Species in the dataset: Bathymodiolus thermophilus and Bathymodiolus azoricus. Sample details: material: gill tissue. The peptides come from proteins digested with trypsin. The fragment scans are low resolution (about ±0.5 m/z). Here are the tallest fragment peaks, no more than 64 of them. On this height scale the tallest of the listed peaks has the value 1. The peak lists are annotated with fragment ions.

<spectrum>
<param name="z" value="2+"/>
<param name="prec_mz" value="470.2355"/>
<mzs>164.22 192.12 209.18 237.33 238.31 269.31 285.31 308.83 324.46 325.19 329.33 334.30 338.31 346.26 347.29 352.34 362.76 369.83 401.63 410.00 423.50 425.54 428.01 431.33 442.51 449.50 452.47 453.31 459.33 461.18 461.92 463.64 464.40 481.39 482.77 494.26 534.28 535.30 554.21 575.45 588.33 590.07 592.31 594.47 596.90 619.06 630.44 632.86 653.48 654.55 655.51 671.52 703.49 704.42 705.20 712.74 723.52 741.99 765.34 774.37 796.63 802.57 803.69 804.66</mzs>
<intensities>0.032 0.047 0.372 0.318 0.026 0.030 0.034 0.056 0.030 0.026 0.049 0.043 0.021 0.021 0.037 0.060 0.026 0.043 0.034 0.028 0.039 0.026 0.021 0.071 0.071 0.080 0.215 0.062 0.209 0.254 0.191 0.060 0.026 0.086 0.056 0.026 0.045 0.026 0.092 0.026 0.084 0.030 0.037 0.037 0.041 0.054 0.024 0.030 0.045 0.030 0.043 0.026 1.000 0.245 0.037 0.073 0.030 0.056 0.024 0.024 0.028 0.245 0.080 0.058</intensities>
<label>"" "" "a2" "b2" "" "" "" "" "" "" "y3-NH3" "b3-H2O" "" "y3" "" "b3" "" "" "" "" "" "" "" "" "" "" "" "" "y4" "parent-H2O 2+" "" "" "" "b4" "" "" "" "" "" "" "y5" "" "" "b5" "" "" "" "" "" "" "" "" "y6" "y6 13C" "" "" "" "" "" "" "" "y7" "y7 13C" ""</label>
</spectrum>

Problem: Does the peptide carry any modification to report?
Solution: None to report.

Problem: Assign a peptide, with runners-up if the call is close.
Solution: HVDELNGR
Confidence in the match: secure, 99%

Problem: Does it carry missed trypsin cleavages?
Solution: Zero missed sites.